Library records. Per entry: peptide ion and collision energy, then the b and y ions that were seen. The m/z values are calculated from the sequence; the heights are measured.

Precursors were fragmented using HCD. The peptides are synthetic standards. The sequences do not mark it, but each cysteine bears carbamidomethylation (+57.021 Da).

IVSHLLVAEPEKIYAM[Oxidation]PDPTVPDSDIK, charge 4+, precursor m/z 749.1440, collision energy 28
147.11 (6) = y1
213.16 (3) = b2
260.20 (13) = y2
337.67 (9) = y6^2
381.75 (3) = b7^2
387.21 (2) = y7^2
417.27 (3) = b8^2
437.25 (4) = b4
462.26 (7) = y4
481.79 (9) = b9^2
486.26 (51) = y9^2
550.33 (16) = b5
555.32 (3) = b15^3
577.28 (4) = y5
592.30 (17) = y11^2
604.33 (4) = b16^3
658.88 (2) = b12^2
663.42 (20) = b6
674.34 (76) = y6
675.02 (2) = b18^3
715.42 (8) = b13^2
762.49 (28) = b7
773.40 (18) = y7
796.96 (8) = b14^2
832.47 (28) = b15^2
833.52 (25) = b8
905.99 (39) = b16^2
960.83 (8) = y26^3
962.57 (40) = b9
971.50 (100) = y9
1012.03 (22) = b18^2
1016.50 (7) = y18^2
1086.53 (3) = y10
1183.58 (13) = y11

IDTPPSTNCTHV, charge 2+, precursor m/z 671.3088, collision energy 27
229.12 (9) = b2
255.15 (1) = y2
330.17 (6) = b3
458.20 (8) = y8^2
506.73 (100) = y9^2
516.22 (1) = y4
524.27 (1) = b5
557.25 (14) = y10^2
630.27 (3) = y5
731.31 (2) = y6
818.35 (4) = y7
915.40 (31) = y8
1012.45 (20) = y9
1113.50 (4) = y10
1228.53 (3) = y11

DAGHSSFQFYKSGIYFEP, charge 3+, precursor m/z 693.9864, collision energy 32
116.07 (100) = y1
187.07 (1) = b2
244.09 (1) = b3
245.11 (2) = y2
351.65 (1) = b7^2
381.15 (10) = b4
392.18 (1) = y3
415.68 (1) = b8^2
468.18 (8) = b5
489.21 (1) = b9^2
555.22 (4) = b6
702.28 (6) = b7
706.82 (4) = b13^2
763.36 (3) = b14^2
830.34 (13) = b8
844.89 (2) = b15^2
918.42 (1) = b16^2
918.93 (1) = y15^2
977.41 (12) = b9
1140.47 (11) = b10
1268.57 (1) = b11

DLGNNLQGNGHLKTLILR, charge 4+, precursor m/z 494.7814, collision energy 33
175.12 (58) = y1
229.12 (31) = b2
288.20 (22) = y2
401.29 (18) = y3
497.33 (16) = y8^2
514.23 (18) = b5
514.37 (16) = y4
525.84 (13) = y9^2
582.86 (7) = y10^2
611.37 (100) = y11^2
615.42 (51) = y5
731.95 (16) = y13^2
743.51 (47) = y6
856.60 (36) = y7
874.50 (7) = y16^2

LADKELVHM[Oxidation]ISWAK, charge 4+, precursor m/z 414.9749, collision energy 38
147.11 (100) = y1
185.13 (18) = b2
218.15 (74) = y2
300.16 (4) = b3
404.23 (36) = y3
428.25 (8) = b4
444.72 (19) = y7^2
453.76 (11) = b8^2
491.26 (60) = y4
494.26 (14) = y8^2
504.26 (3) = b13^3
527.27 (3) = b9^2
550.80 (3) = y9^2
557.29 (32) = b5
583.82 (8) = b10^2
604.35 (34) = y5
670.38 (7) = b6
679.37 (5) = y11^2
751.38 (16) = y6
769.45 (11) = b7
888.44 (9) = y7
987.51 (3) = y8

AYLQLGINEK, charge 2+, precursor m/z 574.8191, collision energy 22
147.11 (5) = y1
235.11 (90) = b2
276.16 (5) = y2
348.19 (37) = b3
390.20 (24) = y3
401.23 (6) = y7^2
457.77 (80) = y8^2
476.25 (24) = b4
503.28 (10) = y4
539.30 (13) = y9^2
560.30 (100) = y5
589.33 (27) = b5
646.36 (8) = b6
673.39 (76) = y6
759.44 (11) = b7
801.45 (75) = y7
873.48 (2) = b8
914.53 (70) = y8
1002.53 (2) = b9
1077.59 (1) = y9

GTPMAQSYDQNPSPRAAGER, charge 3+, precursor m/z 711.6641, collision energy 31
159.08 (3) = b2
175.12 (4) = y1
256.13 (2) = b3
470.75 (4) = y9^2
527.77 (2) = y10^2
591.80 (30) = y11^2
649.32 (17) = y12^2
730.85 (22) = y13^2
774.36 (62) = y14^2
838.39 (39) = y15^2
873.91 (100) = y16^2
939.43 (36) = y17^2
987.96 (26) = y18^2

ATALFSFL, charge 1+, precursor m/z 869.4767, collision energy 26
244.13 (38) = b3
279.17 (38) = y2
357.21 (100) = b4
366.20 (19) = y3
504.28 (60) = b5
513.27 (83) = y4
591.31 (65) = b6
626.35 (22) = y5
697.39 (12) = y6
738.38 (56) = b7

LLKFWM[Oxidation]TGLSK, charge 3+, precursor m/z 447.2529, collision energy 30
147.11 (27) = y1
227.18 (20) = b2
234.14 (45) = y2
347.23 (9) = y3
355.27 (2) = b3
404.25 (33) = y4
418.23 (2) = b6^2
419.71 (2) = y7^2
493.24 (4) = y8^2
497.26 (1) = b8^2
502.34 (5) = b4
505.30 (49) = y5
557.29 (100) = y9^2
613.83 (55) = y10^2
652.33 (23) = y6
688.42 (4) = b5
838.41 (35) = y7
985.48 (69) = y8
993.52 (4) = b8

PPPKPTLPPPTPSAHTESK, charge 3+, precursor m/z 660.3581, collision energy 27
147.11 (8) = y1
195.11 (10) = b2
366.23 (9) = b7^2
414.75 (31) = b8^2
420.26 (14) = b4
428.71 (22) = y8^2
463.28 (18) = b9^2
562.33 (13) = b11^2
576.29 (44) = y11^2
601.29 (10) = y5
624.81 (100) = y12^2
654.37 (40) = b13^2
731.45 (57) = b7
828.50 (9) = b8
856.42 (45) = y8
892.98 (10) = y17^2
957.46 (9) = y9
1054.52 (52) = y10
1151.57 (35) = y11
1248.62 (13) = y12

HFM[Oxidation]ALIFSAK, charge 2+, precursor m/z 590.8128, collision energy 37
147.11 (66) = y1
218.15 (48) = y2
285.13 (100) = b2
305.18 (57) = y3
308.65 (7) = b5^2
365.19 (1) = b6^2
432.17 (12) = b3
452.25 (60) = y4
503.21 (41) = b4
565.33 (19) = y5
616.29 (64) = b5
678.42 (10) = y6
729.38 (48) = b6
749.46 (20) = y7
876.44 (8) = b7
896.49 (11) = y8
963.48 (2) = b8
1043.56 (6) = y9

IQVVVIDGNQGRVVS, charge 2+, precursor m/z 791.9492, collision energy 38
106.05 (1) = y1
205.12 (1) = y2
242.15 (100) = b2
341.22 (45) = b3
440.29 (10) = b4
460.29 (1) = y4
517.31 (5) = y5
539.36 (1) = b5
645.37 (2) = y6
759.41 (2) = y7
816.43 (45) = y8
931.46 (18) = y9
1044.54 (22) = y10
1143.61 (21) = y11
1242.68 (15) = y12
1279.71 (1) = b12
1341.75 (12) = y13

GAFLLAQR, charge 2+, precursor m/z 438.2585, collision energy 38
129.07 (8) = b2
175.12 (54) = y1
276.13 (22) = b3
303.18 (8) = y2
374.21 (49) = y3
487.30 (100) = y4
600.38 (43) = y5
747.45 (11) = y6

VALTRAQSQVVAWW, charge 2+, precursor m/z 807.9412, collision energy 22
171.11 (3) = b2
205.10 (16) = y1
284.20 (1) = b3
385.24 (1) = b4
391.18 (100) = y2
414.24 (2) = b8^2
462.21 (28) = y3
478.27 (10) = b9^2
527.80 (46) = b10^2
541.35 (4) = b5
561.28 (13) = y4
577.34 (50) = b11^2
612.38 (3) = b6
612.86 (90) = b12^2
660.35 (3) = y5
666.35 (1) = y11^2
705.90 (42) = b13^2
722.89 (1) = y12^2
740.44 (10) = b7
788.41 (1) = y6
827.47 (3) = b8
875.44 (2) = y7
955.53 (9) = b9
1003.50 (1) = y8
1054.60 (21) = b10
1074.54 (1) = y9
1153.67 (43) = b11
1224.71 (85) = b12
1230.64 (1) = y10
1331.69 (1) = y11
1410.79 (6) = b13
1444.77 (1) = y12